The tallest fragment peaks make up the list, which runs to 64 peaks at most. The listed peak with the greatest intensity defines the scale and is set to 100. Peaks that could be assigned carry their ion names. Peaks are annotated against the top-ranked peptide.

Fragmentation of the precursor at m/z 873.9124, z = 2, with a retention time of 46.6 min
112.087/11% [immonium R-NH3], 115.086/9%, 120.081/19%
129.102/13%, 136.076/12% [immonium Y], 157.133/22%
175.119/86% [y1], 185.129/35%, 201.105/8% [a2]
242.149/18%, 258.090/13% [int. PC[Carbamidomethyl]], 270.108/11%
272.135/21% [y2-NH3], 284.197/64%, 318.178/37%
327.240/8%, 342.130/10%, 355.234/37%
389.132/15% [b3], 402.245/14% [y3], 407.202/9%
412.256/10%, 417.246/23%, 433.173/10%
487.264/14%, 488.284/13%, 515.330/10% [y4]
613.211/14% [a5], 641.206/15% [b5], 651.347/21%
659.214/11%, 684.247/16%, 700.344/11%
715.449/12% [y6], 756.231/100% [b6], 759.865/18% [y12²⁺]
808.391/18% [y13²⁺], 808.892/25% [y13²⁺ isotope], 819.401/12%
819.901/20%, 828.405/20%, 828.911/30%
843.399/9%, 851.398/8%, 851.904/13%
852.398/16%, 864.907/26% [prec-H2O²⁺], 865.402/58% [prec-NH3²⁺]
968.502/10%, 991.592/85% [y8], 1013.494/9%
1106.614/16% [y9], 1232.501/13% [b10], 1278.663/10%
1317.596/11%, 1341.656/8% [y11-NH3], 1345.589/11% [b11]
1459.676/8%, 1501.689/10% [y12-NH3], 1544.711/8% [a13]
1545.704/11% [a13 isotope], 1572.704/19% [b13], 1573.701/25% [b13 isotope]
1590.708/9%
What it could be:
#1 MPC[Carbamidomethyl]TEDYLSLILNR, carrying a sodium ion in place of a proton (+21.982 Da) at an undetermined site: highly likely, 90%
Measured neutral mass: 1745.810 Da

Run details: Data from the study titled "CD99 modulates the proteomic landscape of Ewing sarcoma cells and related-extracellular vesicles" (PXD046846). Sampled organism(s): Homo sapiens. The study asks how silencing of the surface molecule CD99 changes the proteome of Ewing sarcoma cells and their extracellular vesicles. Stable CD99-silenced (shRNA) and scrambled-control TC-71 cells were compared by label-free proteomics. This deposit holds the vesicle runs: two variants, each with two biological replicates injected twice. Sample conditions: strain: TC-71; material: extracellular vesicles from cell culture medium; health: Ewing sarcoma; medium: IMDM with 10% vesicle-depleted fetal bovine serum; time: 24 h conditioning; extract: RIPA lysate, tryptic digest. The peptides come from proteins digested with trypsin. MS instrument: Q Exactive.